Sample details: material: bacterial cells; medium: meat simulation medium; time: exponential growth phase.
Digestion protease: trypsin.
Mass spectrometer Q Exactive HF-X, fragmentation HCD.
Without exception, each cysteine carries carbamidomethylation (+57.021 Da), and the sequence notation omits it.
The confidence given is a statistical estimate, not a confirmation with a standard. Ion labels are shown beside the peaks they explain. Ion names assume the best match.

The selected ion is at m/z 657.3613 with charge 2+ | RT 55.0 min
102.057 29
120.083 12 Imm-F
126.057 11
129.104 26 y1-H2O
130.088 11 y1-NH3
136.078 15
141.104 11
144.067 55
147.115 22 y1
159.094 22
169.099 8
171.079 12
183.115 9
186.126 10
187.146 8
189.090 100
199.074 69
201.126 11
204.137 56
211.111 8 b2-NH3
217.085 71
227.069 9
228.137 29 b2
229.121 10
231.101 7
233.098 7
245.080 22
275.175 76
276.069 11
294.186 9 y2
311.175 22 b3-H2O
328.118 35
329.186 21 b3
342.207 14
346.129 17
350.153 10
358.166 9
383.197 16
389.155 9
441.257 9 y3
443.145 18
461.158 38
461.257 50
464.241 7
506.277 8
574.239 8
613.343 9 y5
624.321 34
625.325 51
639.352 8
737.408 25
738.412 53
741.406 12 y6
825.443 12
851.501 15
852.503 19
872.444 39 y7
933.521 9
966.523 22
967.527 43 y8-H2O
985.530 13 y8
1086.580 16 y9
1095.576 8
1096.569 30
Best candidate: INTIMQTAFFK, high
PTMs: none
Error: +17.6 ppm
Intensity explained: 21%
Bond coverage: 8 of 10
Measured neutral mass: 1312.708 Da
Order taken from the database: I1-N2, T7-A8
Further peaks fit a co-eluting peptide: DTEDILYWAGK (2+, m/z 655.83): 204.137 -> y2, 217.085 -> b2, 275.175 -> y3, 346.129 -> b3, 461.158 -> b4, 461.257 -> y4, 624.321 -> y5, 737.408 -> y6